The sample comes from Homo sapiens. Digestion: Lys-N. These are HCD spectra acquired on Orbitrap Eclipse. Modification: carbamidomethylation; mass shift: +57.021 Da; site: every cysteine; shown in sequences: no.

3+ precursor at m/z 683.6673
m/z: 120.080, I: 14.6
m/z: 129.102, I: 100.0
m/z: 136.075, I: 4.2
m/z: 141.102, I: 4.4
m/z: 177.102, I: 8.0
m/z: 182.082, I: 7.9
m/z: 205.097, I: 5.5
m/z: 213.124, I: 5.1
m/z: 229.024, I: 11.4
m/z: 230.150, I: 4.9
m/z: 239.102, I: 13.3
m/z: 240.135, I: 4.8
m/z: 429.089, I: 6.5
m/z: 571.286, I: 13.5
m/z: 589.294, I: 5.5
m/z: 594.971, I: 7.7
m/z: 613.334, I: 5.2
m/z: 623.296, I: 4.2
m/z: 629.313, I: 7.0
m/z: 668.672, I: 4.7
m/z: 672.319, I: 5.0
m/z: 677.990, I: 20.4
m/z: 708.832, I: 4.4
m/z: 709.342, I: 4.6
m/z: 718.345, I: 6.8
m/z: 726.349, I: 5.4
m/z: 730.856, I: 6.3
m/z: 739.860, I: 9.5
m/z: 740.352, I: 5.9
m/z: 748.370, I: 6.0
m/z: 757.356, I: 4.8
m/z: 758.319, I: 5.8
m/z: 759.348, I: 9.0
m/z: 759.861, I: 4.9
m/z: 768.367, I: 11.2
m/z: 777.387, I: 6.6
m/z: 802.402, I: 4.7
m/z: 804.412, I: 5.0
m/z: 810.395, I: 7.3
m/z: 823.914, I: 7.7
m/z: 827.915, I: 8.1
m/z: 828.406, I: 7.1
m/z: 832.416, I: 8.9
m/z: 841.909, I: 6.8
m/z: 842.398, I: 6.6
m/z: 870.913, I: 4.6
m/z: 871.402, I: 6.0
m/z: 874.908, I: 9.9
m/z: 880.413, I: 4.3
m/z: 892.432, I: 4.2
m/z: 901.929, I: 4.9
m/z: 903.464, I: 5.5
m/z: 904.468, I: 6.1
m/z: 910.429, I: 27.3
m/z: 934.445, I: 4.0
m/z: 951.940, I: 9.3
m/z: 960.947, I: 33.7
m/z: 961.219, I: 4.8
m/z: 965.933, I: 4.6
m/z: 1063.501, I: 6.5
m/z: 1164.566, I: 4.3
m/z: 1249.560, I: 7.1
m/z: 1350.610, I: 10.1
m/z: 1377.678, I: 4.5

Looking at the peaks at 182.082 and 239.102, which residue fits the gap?
A gap of 57.020 fits glycine (G), residue mass 57.021.

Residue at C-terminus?
Tyrosine, Y.

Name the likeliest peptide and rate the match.
1. KTAENFRALCTGEKGFGY: 0.99

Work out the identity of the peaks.
120.080 [Imm-F], 136.075 [Imm-Y], 182.082 [y1], 213.124 [b2-17], 230.150 [b2], 239.102 [y2], 571.286 [y5], 677.990 [precursor-17(3+)], 730.856 [b13-18(2+)], 739.860 [b13(2+)], 757.356 [y7], 810.395 [y14(2+)], 823.914 [b15-17(2+)], 832.416 [b15(2+)], 874.908 [y15(2+)], 901.929 [y16-17(2+)], 910.429 [y16(2+)], 934.445 [b17(2+)], 951.940 [y17-18(2+)], 960.947 [y17(2+)]

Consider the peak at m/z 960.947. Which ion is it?
That peak, m/z 960.947, is y17(2+): the last 17 residues (TAENFRALCTGEKGFGY), charge 2+.

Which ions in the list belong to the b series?
b2, b13, b15 and b17.

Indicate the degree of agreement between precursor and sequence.
Theoretical m/z 683.6668; mass error +0.7 ppm.

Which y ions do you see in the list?
y1, y2, y5, y7, y14, y15, y16 and y17.